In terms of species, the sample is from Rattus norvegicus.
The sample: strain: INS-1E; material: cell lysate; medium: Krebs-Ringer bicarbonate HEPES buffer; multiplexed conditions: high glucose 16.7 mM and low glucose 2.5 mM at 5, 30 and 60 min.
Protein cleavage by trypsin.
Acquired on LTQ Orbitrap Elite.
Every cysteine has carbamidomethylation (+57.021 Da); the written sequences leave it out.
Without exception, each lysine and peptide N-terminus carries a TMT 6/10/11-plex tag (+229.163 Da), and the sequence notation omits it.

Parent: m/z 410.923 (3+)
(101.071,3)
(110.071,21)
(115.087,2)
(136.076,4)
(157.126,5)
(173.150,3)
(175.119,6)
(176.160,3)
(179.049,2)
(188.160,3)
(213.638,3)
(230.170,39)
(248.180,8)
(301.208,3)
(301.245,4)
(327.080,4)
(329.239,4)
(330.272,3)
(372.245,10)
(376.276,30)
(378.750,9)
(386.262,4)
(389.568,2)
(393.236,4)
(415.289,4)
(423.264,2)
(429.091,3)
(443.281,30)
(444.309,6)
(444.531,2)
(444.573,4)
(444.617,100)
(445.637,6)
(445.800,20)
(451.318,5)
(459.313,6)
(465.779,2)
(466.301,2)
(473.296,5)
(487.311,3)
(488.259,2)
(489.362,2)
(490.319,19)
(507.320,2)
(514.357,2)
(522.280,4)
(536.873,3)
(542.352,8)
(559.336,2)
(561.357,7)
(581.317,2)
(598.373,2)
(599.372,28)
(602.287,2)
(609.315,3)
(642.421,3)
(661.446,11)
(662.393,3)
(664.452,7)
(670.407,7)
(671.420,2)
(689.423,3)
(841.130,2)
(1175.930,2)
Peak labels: {"y1+": 376.276, "y2+": 490.319, "y3+": 561.357, "y5+": 689.423, "y8++": 465.779, "b1+": 301.208, "b2+": 372.245, "b3+": 443.281, "b4+": 542.352, "b5+": 599.372, "b6+": 670.407, "y2-NH3+": 473.296, "a3+": 415.289, "a4+": 514.357, "whole tag": 230.170}
Best candidate: AAAVGAANK - 0.99
Modifications: only the fixed ones
Chemical formula: C48[13C]8H97N13[15N]2O15
Monoisotopic mass: 1229.7498 Da
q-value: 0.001
Source protein: Vinculin (Vcl, P85972)
Residues: 647-655
Taxon: Rattus norvegicus
Residues the ladder does not order: none